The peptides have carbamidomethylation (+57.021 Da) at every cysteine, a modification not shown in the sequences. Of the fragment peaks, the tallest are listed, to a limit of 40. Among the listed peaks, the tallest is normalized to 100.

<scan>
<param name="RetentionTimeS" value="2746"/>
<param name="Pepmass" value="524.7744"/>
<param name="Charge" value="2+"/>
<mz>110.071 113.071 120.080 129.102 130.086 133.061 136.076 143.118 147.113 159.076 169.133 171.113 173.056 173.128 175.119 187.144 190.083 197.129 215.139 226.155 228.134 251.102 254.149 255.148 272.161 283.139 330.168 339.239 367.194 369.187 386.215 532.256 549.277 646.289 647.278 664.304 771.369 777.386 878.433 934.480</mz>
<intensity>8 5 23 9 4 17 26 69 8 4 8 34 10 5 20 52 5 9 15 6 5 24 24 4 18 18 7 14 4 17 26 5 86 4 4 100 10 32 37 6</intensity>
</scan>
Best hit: GLTIDYPNR
Conf.: firm, 99%
Lower-ranked matches: none
PTMs: none
Calculated mass: 1047.5349 Da
Error: -0.6 ppm
Share of listed intensity explained: 75%
Cleavages seen: 6 of 8
Precursor neutral mass: 1047.534 Da
Peptide ends: one end was not made by the enzyme
Order taken from the database: G1-L2, P7-N8
Ion assignments:
- y1, 175.119
- y3, 386.215
- y4, 549.277
- y5, 664.304
- y6, 777.386
- y7, 878.433
- b2, 171.113
- b3, 272.161
- y3-NH3, 369.187
- y4-NH3, 532.256
- y5-H2O, 646.289
- y5-NH3, 647.278
- b3-H2O, 254.149
- a2, 143.118
- internal-LT-CO, 187.144
- internal-LT-H2O, 197.129
- internal-LT, 215.139
- internal-TID, 330.168
- Y immonium, 136.076

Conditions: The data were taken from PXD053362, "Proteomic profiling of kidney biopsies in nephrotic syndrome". Species sampled: Homo sapiens. Experimental condition: material: laser-microdissected kidney biopsy tissue (FFPE); clinical group: idiopathic nephrotic syndrome. Peptides were generated by digestion with trypsin. Instrument: Orbitrap Exploris 480, HCD.